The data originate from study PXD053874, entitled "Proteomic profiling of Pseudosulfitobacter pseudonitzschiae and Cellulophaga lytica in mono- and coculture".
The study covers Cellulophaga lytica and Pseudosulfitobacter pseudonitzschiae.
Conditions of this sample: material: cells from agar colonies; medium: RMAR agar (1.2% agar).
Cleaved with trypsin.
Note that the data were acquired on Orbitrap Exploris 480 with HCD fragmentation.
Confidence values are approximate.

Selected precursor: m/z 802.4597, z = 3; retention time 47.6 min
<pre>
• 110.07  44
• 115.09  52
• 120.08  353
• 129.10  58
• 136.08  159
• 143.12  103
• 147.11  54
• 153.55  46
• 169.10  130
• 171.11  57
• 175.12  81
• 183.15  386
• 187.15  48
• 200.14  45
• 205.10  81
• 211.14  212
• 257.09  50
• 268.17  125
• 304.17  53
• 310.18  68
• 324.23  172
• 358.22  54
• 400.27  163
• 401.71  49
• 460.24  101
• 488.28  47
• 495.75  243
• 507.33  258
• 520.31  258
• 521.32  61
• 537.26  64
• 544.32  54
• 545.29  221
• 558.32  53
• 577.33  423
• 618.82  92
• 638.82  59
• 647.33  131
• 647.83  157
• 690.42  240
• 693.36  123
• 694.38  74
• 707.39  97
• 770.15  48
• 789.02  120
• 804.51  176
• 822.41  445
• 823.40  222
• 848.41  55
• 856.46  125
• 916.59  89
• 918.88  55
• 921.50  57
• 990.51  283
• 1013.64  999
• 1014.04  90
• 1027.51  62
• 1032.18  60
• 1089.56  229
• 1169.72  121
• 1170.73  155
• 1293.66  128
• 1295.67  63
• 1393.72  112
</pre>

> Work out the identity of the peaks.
{"147.11": "y1 +K", "310.18": "y2 +Y", "520.31": "y4 +PI", "577.33": "y5 +G", "690.42": "y6 +I", "916.59": "y8 +IL", "1013.64": "y9 +P", "507.33": "y9++", "1169.72": "y11 +GV", "693.36": "b7", "822.41": "b8 +E", "460.24": "b9++ +P", "990.51": "b10 +A", "495.75": "b10++", "1089.56": "b11 +V", "545.29": "b11++", "618.82": "b12++ +F", "1293.66": "b13 +G", "647.33": "b13++", "129.10": "y1-H2O", "638.82": "b13-NH3++", "200.14": "a3", "143.12": "int(GL-CO)", "169.10": "int(PA)", "171.11": "int(GL)", "183.15": "int(PI-CO)", "205.10": "int(FG)", "211.14": "int(PI)", "268.17": "int(PAV)", "304.17": "int(VFG)", "324.23": "int(PIL)", "110.07": "imm. H", "120.08": "imm. F", "136.08": "imm. Y", "647.83": "b13++ 13C", "1170.73": "y11 13C"}

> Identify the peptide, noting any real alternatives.
1. GGLHNTLEPAVFGVPILIGPIYK: 0.99

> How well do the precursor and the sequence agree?
The error is +2.3 ppm, given a calculated m/z of 802.4579.